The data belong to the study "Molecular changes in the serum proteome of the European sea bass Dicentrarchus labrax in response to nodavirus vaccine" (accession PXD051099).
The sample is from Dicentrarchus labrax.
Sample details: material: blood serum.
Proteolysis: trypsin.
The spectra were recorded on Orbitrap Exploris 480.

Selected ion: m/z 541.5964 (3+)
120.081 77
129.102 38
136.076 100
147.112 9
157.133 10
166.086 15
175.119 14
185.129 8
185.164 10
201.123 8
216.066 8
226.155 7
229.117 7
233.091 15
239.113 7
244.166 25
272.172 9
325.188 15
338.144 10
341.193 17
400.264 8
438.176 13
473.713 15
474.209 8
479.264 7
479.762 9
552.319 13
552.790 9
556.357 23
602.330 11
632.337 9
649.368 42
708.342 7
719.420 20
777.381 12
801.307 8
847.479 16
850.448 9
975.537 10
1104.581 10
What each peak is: 175.119 = y1+; 552.319 = y4+; 649.368 = y5+; 325.188 = y5++; 632.337 = y5-NH3+; 233.091 = b2-H2O+; 136.076 = imm Y
Best hit: YSITVDASVPYTIR and a calcium ion in place of two protons (+37.947 Da), position not fixed by the fragments - about even, 40%
Observed mass: 1621.767 Da